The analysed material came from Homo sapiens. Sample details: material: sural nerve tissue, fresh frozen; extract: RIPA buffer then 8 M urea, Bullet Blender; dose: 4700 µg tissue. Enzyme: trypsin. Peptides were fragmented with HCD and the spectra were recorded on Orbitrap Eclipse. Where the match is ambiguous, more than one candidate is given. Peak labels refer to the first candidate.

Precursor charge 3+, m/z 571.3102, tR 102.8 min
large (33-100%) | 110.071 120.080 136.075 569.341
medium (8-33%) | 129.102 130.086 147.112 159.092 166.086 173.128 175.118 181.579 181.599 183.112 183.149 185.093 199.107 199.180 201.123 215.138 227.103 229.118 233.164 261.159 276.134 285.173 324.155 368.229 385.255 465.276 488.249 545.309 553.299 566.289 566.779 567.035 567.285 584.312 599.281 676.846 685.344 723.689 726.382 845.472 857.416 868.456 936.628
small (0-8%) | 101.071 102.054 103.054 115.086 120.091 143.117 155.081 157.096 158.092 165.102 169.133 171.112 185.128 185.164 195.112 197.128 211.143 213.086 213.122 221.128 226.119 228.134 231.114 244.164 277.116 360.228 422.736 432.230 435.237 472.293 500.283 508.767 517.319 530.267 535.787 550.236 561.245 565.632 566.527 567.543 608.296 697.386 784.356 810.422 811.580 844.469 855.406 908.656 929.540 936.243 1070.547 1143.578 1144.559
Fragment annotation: 175.118: y1+ +R; 385.255: y3+ +PL; 472.293: y4+ +S; 569.341: y5+ +P; 285.173: y5++; 697.386: y6+ +Q; 844.469: y7+ +F; 422.736: y7++; 1070.547: y9+ +PE; 535.787: y9++; 584.312: y10++ +P; 676.846: y13++ +GGA; 726.382: y14++ +V; 261.159: b2+ +LF; 360.228: b3+ +V; 545.309: b6+ +GGA; 868.456: b9+ +PPE; 1143.578: b11+ +FQ; 158.092: y1-NH3+; 368.229: y3-NH3+; 228.134: y4-NH3++; 233.164: a2+; 565.632: p-NH3+++; 226.119: int(GAP); 324.155: int(PPE); 599.281: int(PPEFQ); 101.071: imm Q; 102.054: imm E; 120.080: imm F; 845.472: y7+ M+1
Best hit: LFVGGAPPEFQPSPLR, 0.99
PTMs: none
Formula: C81H122N20O21
Share of listed intensity explained: 42%
Cleavages seen: 10 of 15
Protein match: Laminin subunit alpha-2 (LAMA2, P24043)
Species: Homo sapiens